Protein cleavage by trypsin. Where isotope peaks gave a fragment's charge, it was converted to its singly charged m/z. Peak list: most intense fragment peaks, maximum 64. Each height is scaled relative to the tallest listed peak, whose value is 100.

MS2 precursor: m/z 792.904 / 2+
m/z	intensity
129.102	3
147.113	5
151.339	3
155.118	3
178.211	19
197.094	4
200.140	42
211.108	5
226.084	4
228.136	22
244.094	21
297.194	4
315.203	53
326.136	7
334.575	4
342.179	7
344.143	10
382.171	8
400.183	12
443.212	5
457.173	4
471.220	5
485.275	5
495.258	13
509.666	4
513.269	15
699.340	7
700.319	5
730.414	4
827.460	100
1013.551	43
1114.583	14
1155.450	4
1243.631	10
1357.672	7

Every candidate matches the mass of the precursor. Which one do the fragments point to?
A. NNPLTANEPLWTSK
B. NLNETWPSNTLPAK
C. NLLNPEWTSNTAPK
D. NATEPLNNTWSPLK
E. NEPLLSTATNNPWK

B
b and y ions with a match: 1 for A, 11 for B, 4 for C, 1 for D and 2 for E.

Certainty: 0.99
Annotated peaks:
147.113	y1
315.203	y3
730.414	y7
827.460	y8
1013.551	y9
1114.583	y10
1243.631	y11
1357.672	y12
228.136	b2
342.179	b3
471.220	b4
129.102	y1-H2O
297.194	y3-H2O
211.108	b2-NH3
200.140	a2
226.084	internal NE-H2O
244.094	internal NE
400.183	internal PSNT
513.269	internal PSNTL